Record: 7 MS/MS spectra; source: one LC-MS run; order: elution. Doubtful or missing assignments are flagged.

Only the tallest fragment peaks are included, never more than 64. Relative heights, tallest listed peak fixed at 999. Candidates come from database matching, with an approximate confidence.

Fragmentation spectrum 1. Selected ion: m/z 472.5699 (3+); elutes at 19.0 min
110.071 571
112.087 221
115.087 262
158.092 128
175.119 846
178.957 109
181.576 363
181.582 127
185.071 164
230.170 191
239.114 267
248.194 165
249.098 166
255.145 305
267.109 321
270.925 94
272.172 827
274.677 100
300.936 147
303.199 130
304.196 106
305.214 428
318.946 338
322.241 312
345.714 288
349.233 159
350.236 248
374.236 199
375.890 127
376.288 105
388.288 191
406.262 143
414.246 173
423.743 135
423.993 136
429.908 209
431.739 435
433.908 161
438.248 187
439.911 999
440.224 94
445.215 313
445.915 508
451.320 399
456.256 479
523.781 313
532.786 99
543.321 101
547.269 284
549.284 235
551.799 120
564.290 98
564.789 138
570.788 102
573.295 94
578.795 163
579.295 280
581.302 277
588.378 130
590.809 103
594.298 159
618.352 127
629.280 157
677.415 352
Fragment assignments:
  175.119 y1
  272.172 y2
  456.256 y4
  274.677 b2++
  158.092 y1-NH3
  255.145 y2-NH3
  438.248 y4-H2O
  618.352 b3-NH3
  431.739 b6-H3PO4++
  523.781 b8-H3PO4++
  439.911 p-H3PO4+++
  112.087 imm R-NH3
  305.214 whole tag
ID: [TMTpro]-SRSASS[Phospho]PSPR (confidence 0.80) or [TMTpro]-SRSAS[Phospho]SPSPR (confidence 0.05)

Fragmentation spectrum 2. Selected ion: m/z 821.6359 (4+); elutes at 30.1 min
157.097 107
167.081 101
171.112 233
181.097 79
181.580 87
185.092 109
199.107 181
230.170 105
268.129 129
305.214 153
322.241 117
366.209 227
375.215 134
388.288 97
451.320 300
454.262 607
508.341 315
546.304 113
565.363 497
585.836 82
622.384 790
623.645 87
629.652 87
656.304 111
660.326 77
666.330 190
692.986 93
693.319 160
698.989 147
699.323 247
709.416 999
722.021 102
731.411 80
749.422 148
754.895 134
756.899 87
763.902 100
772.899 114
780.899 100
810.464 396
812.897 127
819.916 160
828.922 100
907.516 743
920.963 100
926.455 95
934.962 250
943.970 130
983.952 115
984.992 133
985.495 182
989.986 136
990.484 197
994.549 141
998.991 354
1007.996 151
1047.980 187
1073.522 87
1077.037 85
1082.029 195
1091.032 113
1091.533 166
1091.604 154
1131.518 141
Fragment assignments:
  451.320 y1
  508.341 y2
  565.363 y3
  622.384 y4
  709.416 y5
  810.464 y6
  907.516 y7
  454.262 y7++
  994.549 y8
  1091.604 y9
  546.304 y9++
  749.422 b4
  375.215 b4++
  585.836 b8++
  731.411 b4-H2O
  366.209 b4-H2O++
  828.922 b13-H3PO4++
  983.952 b15-H3PO4++
  1047.980 b16-H3PO4++
  157.097 PS-CO internal
  167.081 PS-H2O internal
  171.112 PT-CO internal
  181.097 PT-H2O internal
  185.092 PS internal
  199.107 PT internal
  305.214 whole tag
ID: [TMTpro]-RSSNPPARSQSS[Phospho]DT[Phospho]EQPSPTSGGGK[TMTpro] (confidence 0.35) or [TMTpro]-RSSNPPARSQS[Phospho]SDT[Phospho]EQPSPTSGGGK[TMTpro] (confidence 0.35) or [TMTpro]-RSSNPPARS[Phospho]QSSDT[Phospho]EQPSPTSGGGK[TMTpro] (confidence 0.15) or [TMTpro]-RSSNPPARSQS[Phospho]S[Phospho]DTEQPSPTSGGGK[TMTpro] (confidence 0.05)

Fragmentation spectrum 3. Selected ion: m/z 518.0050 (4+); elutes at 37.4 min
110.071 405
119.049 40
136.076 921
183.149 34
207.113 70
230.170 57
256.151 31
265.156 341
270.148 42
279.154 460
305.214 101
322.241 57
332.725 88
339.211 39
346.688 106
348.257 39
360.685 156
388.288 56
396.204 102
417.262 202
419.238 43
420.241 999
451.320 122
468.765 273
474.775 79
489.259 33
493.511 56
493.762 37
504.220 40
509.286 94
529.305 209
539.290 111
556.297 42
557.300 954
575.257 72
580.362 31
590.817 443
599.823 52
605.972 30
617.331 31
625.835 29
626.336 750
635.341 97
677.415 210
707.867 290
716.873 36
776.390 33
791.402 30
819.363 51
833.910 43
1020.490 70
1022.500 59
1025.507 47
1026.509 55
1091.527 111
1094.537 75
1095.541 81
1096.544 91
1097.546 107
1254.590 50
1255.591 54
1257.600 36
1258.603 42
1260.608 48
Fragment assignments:
  451.320 y1
  580.362 y2
  677.415 y3
  339.211 y3++
  417.262 y4++
  474.775 y5++
  420.241 b1
  557.300 b2
  279.154 b2++
  360.685 b3++
  791.402 b4
  396.204 b4++
  509.286 y6-H3PO4++
  590.817 y7-H3PO4++
  626.336 y8-H3PO4++
  707.867 y9-H3PO4++
  776.390 y10-H3PO4++
  539.290 b2-H2O
  270.148 b2-H2O++
  529.305 a2
  493.511 p-H3PO4++++
  110.071 imm H
  136.076 imm Y
  305.214 whole tag
  493.762 p-H3PO4++++ 13C
ID: [TMTpro]-DHYAYS[Phospho]DRPEK[TMTpro] (confidence 0.99)

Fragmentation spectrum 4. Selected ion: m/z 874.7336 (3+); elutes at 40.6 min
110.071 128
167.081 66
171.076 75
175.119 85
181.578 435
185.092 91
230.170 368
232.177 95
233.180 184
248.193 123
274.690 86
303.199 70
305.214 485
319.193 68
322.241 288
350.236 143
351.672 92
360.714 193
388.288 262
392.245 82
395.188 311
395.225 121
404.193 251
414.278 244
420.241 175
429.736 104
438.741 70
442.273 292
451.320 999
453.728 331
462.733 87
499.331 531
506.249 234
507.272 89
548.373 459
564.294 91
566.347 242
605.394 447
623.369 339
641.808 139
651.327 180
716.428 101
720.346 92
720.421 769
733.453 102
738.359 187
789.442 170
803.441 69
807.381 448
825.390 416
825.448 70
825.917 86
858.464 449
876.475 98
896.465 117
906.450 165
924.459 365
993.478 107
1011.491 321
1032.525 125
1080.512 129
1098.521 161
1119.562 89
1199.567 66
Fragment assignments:
  451.320 y1
  566.347 y2
  623.369 y3
  720.421 y4
  360.714 y4++
  420.241 b1
  507.272 b2
  564.294 b3
  651.327 b4
  738.359 b5
  825.390 b6
  924.459 b7
  1011.491 b8
  1098.521 b9
  1199.567 b10
  789.442 y5-H3PO4
  395.225 y5-H3PO4++
  876.475 y6-H3PO4
  438.741 y6-H3PO4++
  720.346 b5-H2O
  807.381 b6-H2O
  906.450 b7-H2O
  993.478 b8-H2O
  1080.512 b9-H2O
  392.245 a1
  896.465 a7
  305.214 whole tag
ID: [TMTpro]-DSGSSSVSSTTSSSSSS[Phospho]PGDK[TMTpro] (confidence 0.98)

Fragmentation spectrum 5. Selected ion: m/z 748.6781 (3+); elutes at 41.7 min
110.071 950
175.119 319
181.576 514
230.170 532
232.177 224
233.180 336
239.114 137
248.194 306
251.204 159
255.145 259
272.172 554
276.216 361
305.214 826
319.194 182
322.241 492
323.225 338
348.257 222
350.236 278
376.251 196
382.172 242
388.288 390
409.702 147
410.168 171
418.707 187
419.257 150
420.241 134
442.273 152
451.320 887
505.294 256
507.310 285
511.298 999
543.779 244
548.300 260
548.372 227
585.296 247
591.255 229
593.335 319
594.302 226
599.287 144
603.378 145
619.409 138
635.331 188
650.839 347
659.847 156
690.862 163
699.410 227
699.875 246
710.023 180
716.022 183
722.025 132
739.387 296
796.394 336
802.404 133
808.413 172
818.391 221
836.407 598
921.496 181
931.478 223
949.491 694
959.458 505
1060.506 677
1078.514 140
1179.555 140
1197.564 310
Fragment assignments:
  175.119 y1
  272.172 y2
  511.298 y5
  419.257 b1
  548.300 b2
  635.331 b3
  836.407 b5
  949.491 b6
  543.779 b7++
  594.302 b8++
  255.145 y2-NH3
  796.394 y8-H3PO4
  959.458 y9-H3PO4
  1060.506 y10-H3PO4
  1197.564 y11-H3PO4
  599.287 y11-H3PO4++
  818.391 b5-H2O
  931.478 b6-H2O
  585.296 b8-H2O++
  808.413 a5
  921.496 a6
  716.022 p-H3PO4+++
  239.114 HT internal
  110.071 imm H
  305.214 whole tag
ID: [TMTpro]-NESNSLHTYSES[Phospho]PAAPR (confidence 0.95)

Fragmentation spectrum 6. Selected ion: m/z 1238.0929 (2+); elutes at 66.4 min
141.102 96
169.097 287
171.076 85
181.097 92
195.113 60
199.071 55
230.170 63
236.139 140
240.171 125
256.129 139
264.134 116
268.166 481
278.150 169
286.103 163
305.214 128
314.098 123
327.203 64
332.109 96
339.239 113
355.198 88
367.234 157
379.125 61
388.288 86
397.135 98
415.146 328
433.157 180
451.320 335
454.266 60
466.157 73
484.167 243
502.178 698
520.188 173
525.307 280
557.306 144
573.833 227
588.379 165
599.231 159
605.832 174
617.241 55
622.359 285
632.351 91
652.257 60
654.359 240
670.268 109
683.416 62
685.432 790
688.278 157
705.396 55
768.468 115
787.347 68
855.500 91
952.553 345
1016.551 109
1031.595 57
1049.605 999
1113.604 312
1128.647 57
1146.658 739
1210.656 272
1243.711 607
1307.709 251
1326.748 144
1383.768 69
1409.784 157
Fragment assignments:
  451.320 y1
  588.379 y2
  685.432 y3
  1016.551 y6
  1113.604 y7
  1210.656 y8
  1307.709 y9
  332.109 b3
  433.157 b4
  520.188 b5
  617.241 b6
  688.278 b7
  787.347 b8
  768.468 y4-CH4SO
  855.500 y5-CH4SO
  952.553 y6-CH4SO
  1049.605 y7-CH4SO
  1146.658 y8-CH4SO
  1243.711 y9-CH4SO
  199.071 b2-H2O
  314.098 b3-H2O
  415.146 b4-H2O
  502.178 b5-H2O
  599.231 b6-H2O
  670.268 b7-H2O
  256.129 SPA internal
  268.166 PAV internal
  355.198 SPAV internal
  367.234 PAVV internal
  305.214 whole tag
ID: [Acetyl]-SSDTSPAVVTT[Phospho]PPPPSM[Oxidation]PHK[TMTpro] (confidence 0.75) or [Acetyl]-SSDTSPAVVT[Phospho]TPPPPSM[Oxidation]PHK[TMTpro] (confidence 0.20)

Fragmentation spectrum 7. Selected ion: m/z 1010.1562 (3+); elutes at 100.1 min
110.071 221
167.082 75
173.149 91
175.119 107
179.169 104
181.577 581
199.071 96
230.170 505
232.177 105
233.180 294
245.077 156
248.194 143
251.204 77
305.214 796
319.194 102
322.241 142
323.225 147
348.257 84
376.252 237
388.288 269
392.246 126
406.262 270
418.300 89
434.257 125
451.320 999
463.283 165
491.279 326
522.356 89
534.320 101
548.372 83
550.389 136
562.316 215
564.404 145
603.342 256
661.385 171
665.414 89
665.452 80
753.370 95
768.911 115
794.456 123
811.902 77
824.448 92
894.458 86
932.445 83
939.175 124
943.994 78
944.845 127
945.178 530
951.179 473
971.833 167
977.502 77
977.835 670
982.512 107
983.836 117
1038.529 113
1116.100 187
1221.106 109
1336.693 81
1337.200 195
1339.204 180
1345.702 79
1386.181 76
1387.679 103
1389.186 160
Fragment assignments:
  451.320 y1
  564.404 y2
  665.452 y3
  376.252 b1
  491.279 b2
  562.316 b3
  661.385 b4
  824.448 b5
  982.512 b7
  348.257 a1
  463.283 a2
  534.320 a3
  977.502 p-H3PO4+++
  305.214 whole tag
ID: [TMTpro]-ADAVYTGLNTRSQET[Phospho]Y[Phospho]ETLK[TMTpro] (confidence 0.25) or [TMTpro]-ADAVYTGLNTRS[Phospho]QETY[Phospho]ETLK[TMTpro] (confidence 0.15) or [TMTpro]-ADAVYTGLNTRS[Phospho]QET[Phospho]YETLK[TMTpro] (confidence 0.15) or [TMTpro]-ADAVYTGLNT[Phospho]RSQETY[Phospho]ETLK[TMTpro] (confidence 0.05)

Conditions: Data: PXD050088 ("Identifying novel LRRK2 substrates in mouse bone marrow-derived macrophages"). Sample organism: Mus musculus. The sample: material: bone marrow-derived macrophages. Protein digestion was performed with trypsin. Instrument used: Orbitrap Eclipse. Fragmentation used: HCD.